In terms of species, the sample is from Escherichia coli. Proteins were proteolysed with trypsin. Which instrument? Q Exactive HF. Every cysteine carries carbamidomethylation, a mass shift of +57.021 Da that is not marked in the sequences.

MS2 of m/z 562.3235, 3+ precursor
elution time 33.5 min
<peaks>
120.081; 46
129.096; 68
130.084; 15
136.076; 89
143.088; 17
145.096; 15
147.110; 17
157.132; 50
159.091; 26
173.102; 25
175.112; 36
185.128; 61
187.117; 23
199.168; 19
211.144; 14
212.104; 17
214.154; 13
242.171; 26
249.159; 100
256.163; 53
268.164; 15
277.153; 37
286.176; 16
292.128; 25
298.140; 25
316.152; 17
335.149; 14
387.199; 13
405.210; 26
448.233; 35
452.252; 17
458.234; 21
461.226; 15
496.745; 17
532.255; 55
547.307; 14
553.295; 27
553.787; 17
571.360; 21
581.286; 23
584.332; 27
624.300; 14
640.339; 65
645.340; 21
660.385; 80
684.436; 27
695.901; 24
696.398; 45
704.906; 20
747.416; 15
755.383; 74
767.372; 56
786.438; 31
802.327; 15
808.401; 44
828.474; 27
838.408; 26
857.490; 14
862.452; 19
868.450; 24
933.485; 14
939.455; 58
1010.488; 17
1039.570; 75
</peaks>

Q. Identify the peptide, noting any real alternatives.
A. IYQLKPNPAVLICR (99%)

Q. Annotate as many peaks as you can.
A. a(2) (249.16) | Y immonium (136.08) | y(5) (660.39) | y(9) (1039.57) | y(12)-NH3^2 (696.40) | b(2) (277.15) | y(3) (448.23) | y(13)^2 (786.44) | y(10)^2 (584.33) | y(7) (828.47) | b(3) (405.21) | y(12)^2 (704.91) | internal PAV (268.16) | b(13)-NH3^2 (747.42) | b(7) (857.49) | y(2) (335.15) | b(3)-H2O (387.20)